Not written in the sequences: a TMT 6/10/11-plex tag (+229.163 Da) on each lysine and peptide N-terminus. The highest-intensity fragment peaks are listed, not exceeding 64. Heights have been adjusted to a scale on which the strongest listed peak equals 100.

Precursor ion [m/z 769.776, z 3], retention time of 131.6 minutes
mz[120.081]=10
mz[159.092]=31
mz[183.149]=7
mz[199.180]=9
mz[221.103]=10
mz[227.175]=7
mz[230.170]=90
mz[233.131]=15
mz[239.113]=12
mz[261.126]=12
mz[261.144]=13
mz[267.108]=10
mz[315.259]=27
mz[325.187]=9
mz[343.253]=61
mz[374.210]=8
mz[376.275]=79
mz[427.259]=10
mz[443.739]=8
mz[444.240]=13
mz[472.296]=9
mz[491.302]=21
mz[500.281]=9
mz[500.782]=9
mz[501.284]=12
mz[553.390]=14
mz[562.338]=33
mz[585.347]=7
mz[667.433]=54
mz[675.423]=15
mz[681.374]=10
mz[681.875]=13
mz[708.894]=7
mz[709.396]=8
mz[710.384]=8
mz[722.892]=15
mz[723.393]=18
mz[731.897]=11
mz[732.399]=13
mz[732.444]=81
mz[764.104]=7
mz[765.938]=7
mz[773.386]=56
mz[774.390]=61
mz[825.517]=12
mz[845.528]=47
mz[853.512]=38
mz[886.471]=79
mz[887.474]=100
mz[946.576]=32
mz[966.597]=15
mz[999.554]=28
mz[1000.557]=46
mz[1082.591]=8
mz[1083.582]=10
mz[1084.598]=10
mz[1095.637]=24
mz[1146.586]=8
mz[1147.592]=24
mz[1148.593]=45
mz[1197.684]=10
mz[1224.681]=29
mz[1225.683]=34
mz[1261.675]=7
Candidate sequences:
1) LPINWLEEHTIGLADK [0.99]
Elemental formula: C101[13C]8H173N23[15N]2O29
Calculated monoisotopic mass: 2306.3040 Da
Share of listed intensity explained: 56%
Backbone bonds with an ion: 14 of 15
From protein: Alpha-1,3/1,6-mannosyltransferase ALG2 (Alg2, Q95SA2)
Position in protein: 146-161
Observed mass: 2306.306 Da
What each peak is: 230.170 intact tag | 732.444 y5 | 376.275 y1 | 343.253 b1 | 667.433 b4 | 845.528 y6 | 853.512 b5 | 1225.683 b8 M+1 | 562.338 y3 | 946.576 y7 | 159.092 immonium W | 1224.681 b8 | 315.259 a1 | 1095.637 b7 | 491.302 y2 | 723.393 b10-H2O^2 M+1 | 722.892 b10-H2O^2 | 966.597 b6 | 675.423 y4 | 553.390 b3 | 681.875 b9^2 M+1 | 732.399 b10^2 M+1 | 825.517 a5 | 239.113 internal HT | 731.897 b10^2 | 267.108 internal EH | 681.374 b9^2 | 221.103 internal HT-H2O | 325.187 internal PIN | 764.104 prec-NH3^3

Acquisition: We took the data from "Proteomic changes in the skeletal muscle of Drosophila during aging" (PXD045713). The origin of the sample is Drosophila melanogaster. Conditions of this sample: run type: fraction series; strain: w1118; material: thorax (skeletal muscle), male; mixed conditions: age 1 week and 8 weeks; fraction: 6. enzyme=trypsin. Data were collected with HCD fragmentation on Orbitrap Fusion.